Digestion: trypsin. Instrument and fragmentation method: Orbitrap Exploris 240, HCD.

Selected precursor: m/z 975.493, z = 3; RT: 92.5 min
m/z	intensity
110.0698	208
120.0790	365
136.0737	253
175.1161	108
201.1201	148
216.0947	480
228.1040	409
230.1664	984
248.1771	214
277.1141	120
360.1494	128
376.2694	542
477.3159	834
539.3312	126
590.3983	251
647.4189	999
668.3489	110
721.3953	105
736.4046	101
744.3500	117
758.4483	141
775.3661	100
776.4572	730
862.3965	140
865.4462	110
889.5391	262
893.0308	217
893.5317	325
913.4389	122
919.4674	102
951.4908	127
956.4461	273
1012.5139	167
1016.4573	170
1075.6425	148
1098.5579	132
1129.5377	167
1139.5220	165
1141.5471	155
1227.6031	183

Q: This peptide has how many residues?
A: The peptide has 22 residues.

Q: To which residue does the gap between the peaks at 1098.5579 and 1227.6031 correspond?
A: Taking the difference yields 129.0452, in agreement with glutamate (E), residue mass 129.0426.

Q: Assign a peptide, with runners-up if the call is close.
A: TNFGSSK[TMT6plex]FEFETNMVSLEGLTK[TMT6plex] (99%)

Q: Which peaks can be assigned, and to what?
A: immonium F at 120.0790, int. SL at 201.1201, b2 at 216.0947, tag ion at 230.1664, int. FE at 277.1141, y1 at 376.2694, y2 at 477.3159, y3 at 590.3983, y4 at 647.4189, int. SK[TMT6plex]FE at 721.3953, y5-H2O at 758.4483, y5 at 776.4572, y6 at 889.5391, b7 at 951.4908, y8 at 1075.6425, b8 at 1098.5579, b18(2+) at 1139.5220, b9 at 1227.6031

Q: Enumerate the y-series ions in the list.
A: y1, y2, y3, y4, y5, y6 and y8.

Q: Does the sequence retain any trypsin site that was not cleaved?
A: The sequence shows 1: after K7.

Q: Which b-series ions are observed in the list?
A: b2, b7, b8, b9 and b18.

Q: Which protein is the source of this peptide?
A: Triple functional domain protein (Trio, Q0KL02), residues 170 to 191.